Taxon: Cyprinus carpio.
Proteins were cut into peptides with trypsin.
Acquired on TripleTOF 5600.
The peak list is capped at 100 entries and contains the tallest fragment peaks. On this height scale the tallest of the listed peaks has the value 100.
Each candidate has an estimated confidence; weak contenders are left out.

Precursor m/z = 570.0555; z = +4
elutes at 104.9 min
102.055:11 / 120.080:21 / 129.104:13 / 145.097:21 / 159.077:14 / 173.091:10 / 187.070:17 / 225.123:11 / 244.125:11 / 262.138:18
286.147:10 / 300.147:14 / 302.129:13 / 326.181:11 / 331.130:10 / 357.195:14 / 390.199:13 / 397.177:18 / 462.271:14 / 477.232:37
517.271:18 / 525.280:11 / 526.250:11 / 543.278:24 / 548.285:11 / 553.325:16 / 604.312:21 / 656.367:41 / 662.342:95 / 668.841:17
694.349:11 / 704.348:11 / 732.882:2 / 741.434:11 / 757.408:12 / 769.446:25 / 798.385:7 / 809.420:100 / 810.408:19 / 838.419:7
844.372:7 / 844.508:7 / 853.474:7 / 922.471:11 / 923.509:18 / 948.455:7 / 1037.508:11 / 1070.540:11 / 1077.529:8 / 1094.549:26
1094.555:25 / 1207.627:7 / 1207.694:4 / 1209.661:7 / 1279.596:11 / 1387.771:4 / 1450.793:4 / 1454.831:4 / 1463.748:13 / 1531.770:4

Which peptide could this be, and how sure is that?
GELKDLLTAELGDIFGKSQDK
Assignment confidence: 99%
Also possible: nothing close

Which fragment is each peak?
{"262.138": "y2", "390.199": "y3", "477.232": "y4", "662.342": "y6", "809.420": "y7", "1037.508": "y9", "1094.549": "y10", "1207.627": "y11", "604.312": "y11^2+", "668.841": "y12^2+", "704.348": "y13^2+", "187.070": "b2", "543.278": "b5", "656.367": "b6", "769.446": "b7", "129.104": "y1-H2O", "244.125": "y2-H2O", "1077.529": "y10-NH3", "526.250": "b5-NH3", "853.474": "b8-NH3", "923.509": "b9-H2O", "462.271": "b9-H2O^2+", "1450.793": "b14-H2O", "159.077": "a2", "145.097": "int TA-CO", "173.091": "int TA", "102.055": "imm E", "120.080": "imm F"}

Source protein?
Ictacalcin (A0A8C1ZTN1), residues 91 to 111; the same sequence is also encoded elsewhere (other genes: 4).

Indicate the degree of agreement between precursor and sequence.
+1.3 ppm, based on a calculated m/z of 570.0548.